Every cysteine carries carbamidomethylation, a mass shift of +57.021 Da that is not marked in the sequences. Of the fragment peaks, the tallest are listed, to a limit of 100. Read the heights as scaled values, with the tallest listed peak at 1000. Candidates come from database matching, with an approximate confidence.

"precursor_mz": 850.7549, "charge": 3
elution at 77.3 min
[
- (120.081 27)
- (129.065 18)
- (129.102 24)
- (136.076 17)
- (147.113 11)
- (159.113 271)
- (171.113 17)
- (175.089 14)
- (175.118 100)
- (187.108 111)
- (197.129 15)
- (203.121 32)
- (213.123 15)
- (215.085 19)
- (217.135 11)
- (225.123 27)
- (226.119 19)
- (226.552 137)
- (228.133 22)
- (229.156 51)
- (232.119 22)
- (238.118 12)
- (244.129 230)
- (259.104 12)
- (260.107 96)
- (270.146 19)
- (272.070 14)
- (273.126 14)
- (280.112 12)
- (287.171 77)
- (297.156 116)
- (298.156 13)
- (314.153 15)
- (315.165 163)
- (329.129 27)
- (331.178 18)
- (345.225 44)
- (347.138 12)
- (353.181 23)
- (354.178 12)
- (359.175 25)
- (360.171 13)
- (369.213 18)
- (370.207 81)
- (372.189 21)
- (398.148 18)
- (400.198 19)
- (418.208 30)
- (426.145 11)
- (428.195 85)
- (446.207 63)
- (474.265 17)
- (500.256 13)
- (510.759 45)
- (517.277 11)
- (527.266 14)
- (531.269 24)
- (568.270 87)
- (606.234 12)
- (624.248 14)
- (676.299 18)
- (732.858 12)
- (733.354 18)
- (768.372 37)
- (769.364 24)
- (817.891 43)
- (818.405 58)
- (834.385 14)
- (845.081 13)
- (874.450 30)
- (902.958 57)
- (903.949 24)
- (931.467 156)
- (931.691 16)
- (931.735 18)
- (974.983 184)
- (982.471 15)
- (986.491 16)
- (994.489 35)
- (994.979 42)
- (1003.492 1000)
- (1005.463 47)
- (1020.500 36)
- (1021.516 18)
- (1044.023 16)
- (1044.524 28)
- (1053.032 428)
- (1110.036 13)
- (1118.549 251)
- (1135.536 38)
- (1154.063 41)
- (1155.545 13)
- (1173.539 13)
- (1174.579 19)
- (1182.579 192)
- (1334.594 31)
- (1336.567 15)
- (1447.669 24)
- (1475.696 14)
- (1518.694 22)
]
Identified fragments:
129.07: internal GA
159.11: a2
171.11: internal GI
175.12: y1
187.11: b2
226.12: b3-H2O
228.13: internal VGA
244.13: b3
259.10: internal GSGG
260.11: internal GAM
287.17: y5 2+
297.16: b4-H2O
315.17: b4
345.23: y3
359.18: internal VGAM
418.21: a5
428.20: b5-H2O
446.21: b5
474.27: y4
510.76: y8 2+
527.27: b6-H2O
568.27: y9 2+
676.30: y11 2+
732.86: y12 2+
733.35: y12 2+ isotope
768.37: y13 2+
817.89: y14 2+
845.08: parent-NH3 3+
874.45: y15 2+
902.96: y16 2+
931.47: y17 2+
974.98: y18 2+
994.49: y19-H2O 2+
994.98: y19-NH3 2+
1003.49: y19 2+
1020.50: y8
1044.02: y20-H2O 2+
1044.52: y20-NH3 2+
1053.03: y20 2+
1110.04: y21-NH3 2+
1118.55: y21 2+
1135.54: y9
1154.06: y22 2+
1182.58: y23 2+
1334.59: y11-NH3
1447.67: y12-NH3
1518.69: y13-NH3
Assignment: SVGAMVGSGGIVAITDDRCMVEVAR (prob. 0.99)
Elemental formula: C104H180N32O36S3
Mass error: +1.1 ppm
Intensity explained: 79%
Bond coverage: 19 of 24
Observed mass: 2549.243 Da
Order taken from the database: S1-V2, T15-D16, R18-M20, V23-A24

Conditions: The sample under study is from Fervidobacterium changbaicum. Proteolysis was carried out with trypsin. MS/MS acquired on Orbitrap Exploris 480.